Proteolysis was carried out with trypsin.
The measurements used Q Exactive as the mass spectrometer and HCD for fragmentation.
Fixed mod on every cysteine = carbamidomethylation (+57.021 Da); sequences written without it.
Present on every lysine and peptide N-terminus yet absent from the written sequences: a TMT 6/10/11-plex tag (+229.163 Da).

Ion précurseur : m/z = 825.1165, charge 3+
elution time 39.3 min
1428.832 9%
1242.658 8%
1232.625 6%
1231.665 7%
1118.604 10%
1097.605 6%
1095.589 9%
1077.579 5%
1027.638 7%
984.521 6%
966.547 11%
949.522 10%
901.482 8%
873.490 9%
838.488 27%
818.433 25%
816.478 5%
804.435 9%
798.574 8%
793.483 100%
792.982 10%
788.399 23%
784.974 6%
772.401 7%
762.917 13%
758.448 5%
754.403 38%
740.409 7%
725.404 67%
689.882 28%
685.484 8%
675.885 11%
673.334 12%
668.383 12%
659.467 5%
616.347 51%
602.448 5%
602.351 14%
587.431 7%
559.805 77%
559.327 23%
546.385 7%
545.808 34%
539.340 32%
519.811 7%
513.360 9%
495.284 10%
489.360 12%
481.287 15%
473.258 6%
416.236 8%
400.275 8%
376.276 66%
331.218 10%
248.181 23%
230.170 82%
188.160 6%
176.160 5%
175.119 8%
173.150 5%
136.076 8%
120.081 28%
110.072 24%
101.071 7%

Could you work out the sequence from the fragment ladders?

The neutral mass calculated from the precursor m/z 825.1165 and charge 3+ is 2472.328 Da.

y ions: C-terminus first, starting mass water plus a proton (19.018):
y1 376.276: +357.258 = K(+229.16)
y2 539.340: +163.064 = Y
y3 668.383: +129.043 = E
y4 725.404: +57.021 = G
y5 838.488: +113.084 = L/I
y6 966.547: +128.059 = Q
y7 1095.589: +129.042 = E
y8 1242.658: +147.069 = F
MH+ exceeds the last y ion by 1230.68, corresponding to a gap (residues unknown)

b ladder from the N-terminus, baseline proton = 1.007:
b1 587.431: +586.424 = K(+229.16) with the terminal +229.16
b? 1118.604: +531.173 = a gap (residues unknown)

b 1118.604 plus y 1242.658 differs from the neutral mass plus two protons by 113.08 = L/I

From these steps alone: K{531.173}LFEQLGEYK. Read L as L or I.

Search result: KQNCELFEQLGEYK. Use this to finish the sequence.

Gap 531.173 -> QNC[Carbamidomethyl]E (531.175)
Its calculated mass is 2472.329 Da, and the precursor gives 2472.328.

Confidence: secure, 99%
Peak identities: 101.071 -> imm Q; 120.081 -> imm F; 136.076 -> imm Y; 230.170 -> tag ion; 376.276 -> y1; 495.284 -> b4^2+; 539.340 -> y2; 559.805 -> b5^2+; 587.431 -> b1; 616.347 -> b6^2+; 668.383 -> y3; 689.882 -> b7^2+; 725.404 -> y4; 754.403 -> b8^2+; 818.433 -> b9^2+; 838.488 -> y5; 949.522 -> y6-17; 966.547 -> y6; 1077.579 -> y7-18; 1095.589 -> y7; 1118.604 -> b5; 1242.658 -> y8